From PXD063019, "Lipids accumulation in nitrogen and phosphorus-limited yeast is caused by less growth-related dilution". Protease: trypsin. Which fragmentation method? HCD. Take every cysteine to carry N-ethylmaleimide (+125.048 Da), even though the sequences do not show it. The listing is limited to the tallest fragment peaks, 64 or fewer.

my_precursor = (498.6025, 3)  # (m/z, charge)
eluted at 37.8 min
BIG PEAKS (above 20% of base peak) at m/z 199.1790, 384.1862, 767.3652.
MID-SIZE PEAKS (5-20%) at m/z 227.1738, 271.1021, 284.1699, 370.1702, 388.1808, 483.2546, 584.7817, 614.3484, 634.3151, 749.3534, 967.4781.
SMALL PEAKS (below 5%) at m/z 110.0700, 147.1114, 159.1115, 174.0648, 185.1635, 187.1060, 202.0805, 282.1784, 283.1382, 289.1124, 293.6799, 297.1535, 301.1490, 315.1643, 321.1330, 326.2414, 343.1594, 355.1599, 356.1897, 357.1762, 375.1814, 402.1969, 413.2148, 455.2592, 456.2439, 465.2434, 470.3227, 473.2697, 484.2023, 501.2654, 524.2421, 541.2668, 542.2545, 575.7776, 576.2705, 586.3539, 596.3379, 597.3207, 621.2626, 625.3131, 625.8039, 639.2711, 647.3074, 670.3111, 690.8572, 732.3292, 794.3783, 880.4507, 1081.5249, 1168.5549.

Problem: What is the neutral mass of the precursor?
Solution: It comes to 1492.786 Da, via (m/z − 1.00728) × 3.

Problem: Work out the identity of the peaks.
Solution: 147.1114 is y1+ +K, 284.1699 is y2+ +H, 413.2148 is y3+ +E, 542.2545 is y4+ +E, 670.3111 is y5+ +Q, 767.3652 is y6+ +P, 384.1862 is y6++, 880.4507 is y7+ +I, 967.4781 is y8+ +S, 1081.5249 is y9+ +N, 541.2668 is y9++, 1168.5549 is y10+ +S, 584.7817 is y10++, 634.3151 is y11++ +V, 690.8572 is y12++ +I, 227.1738 is b2+ +LI, 326.2414 is b3+ +V, 614.3484 is b6+ +SNS, 524.2421 is y4-H2O+, 749.3534 is y6-H2O+, 375.1814 is y6-H2O++, 575.7776 is y10-H2O++, 576.2705 is y10-NH3++, 625.3131 is y11-H2O++, 625.8039 is y11-NH3++, 596.3379 is b6-H2O+, 597.3207 is b6-NH3+, 199.1790 is a2+, 586.3539 is a6+, 159.1115 is internal VS-CO, 187.1060 is internal VS, 202.0805 is internal SN, 271.1021 is internal SNS-H2O, 283.1382 is internal VSN-H2O, 289.1124 is internal SNS, 297.1535 is internal NSI-H2O, 301.1490 is internal VSN, 315.1643 is internal NSI, 355.1599 is internal PQE, 388.1808 is internal VSNS, 402.1969 is internal SNSI, 484.2023 is internal PQEE, 621.2626 is internal PQEEH, 110.0700 is immonium H

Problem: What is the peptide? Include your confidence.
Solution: LIVSNSIPQEEHK (99%)

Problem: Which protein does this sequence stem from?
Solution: ribose-phosphate diphosphokinase (Rt10032_c14g5342, A0A511KN46, Rhodotorula toruloides), residues 291 to 303; it is shared, with other genes numbering 3.